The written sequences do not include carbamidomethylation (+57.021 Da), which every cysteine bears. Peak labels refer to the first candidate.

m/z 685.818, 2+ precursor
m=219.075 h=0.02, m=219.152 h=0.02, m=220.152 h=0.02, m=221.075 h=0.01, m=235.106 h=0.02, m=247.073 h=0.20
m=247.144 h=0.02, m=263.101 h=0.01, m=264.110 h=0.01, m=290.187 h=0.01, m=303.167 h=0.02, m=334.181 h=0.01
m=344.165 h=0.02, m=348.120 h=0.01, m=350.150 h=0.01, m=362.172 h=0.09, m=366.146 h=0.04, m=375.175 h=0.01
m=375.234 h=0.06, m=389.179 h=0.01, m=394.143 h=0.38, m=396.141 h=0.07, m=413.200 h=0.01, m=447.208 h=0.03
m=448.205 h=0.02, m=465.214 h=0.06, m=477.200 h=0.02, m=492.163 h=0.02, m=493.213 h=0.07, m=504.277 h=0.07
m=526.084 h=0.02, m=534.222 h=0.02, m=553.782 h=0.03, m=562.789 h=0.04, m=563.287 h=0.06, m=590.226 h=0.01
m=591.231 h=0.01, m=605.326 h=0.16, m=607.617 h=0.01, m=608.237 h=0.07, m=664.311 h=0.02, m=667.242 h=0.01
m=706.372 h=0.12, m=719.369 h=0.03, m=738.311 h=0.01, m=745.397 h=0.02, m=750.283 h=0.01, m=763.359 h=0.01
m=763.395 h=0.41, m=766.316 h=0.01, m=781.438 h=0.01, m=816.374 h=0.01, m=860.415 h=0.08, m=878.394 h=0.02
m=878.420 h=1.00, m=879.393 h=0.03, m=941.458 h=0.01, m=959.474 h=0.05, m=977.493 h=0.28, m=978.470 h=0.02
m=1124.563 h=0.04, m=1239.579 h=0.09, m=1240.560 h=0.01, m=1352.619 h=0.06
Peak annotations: 375.23 y3, 504.28 y4, 605.33 y5, 706.37 y6, 763.40 y7, 878.42 y8, 977.49 y9, 1124.56 y10, 562.79 y10(2+), 1239.58 y11, 247.07 b2, 394.14 b3, 493.21 b4, 608.24 b5, 766.32 b7, 860.42 y8-H2O, 959.47 y9-H2O, 553.78 y10-H2O(2+), 590.23 b5-H2O, 366.15 a3, 465.21 a4, 738.31 a7, 235.11 int DF-CO, 247.14 int FV, 263.10 int DF, 362.17 int DFV, 477.20 int DFVD
Candidates:
1. MDFVDGTTETVR | 99%
PTMs: none | Molecular formula: C57H91N15O22S | Matched intensity: 82% | Bond coverage: 9 of 11 | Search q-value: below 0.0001 | Source protein: Membrane alanine aminopeptidase (CCNA_01202, A0A0H3C5Y0) | Species: Caulobacter vibrioides

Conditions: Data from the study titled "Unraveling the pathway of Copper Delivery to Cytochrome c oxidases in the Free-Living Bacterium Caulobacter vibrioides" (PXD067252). Sample: Caulobacter vibrioides NA1000. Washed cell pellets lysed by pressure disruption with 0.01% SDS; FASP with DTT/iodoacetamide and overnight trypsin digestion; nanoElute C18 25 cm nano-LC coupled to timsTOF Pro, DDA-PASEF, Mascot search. Recorded for this sample: strain: NA1000; material: whole cells. enzyme=trypsin. Instrument: timsTOF Pro.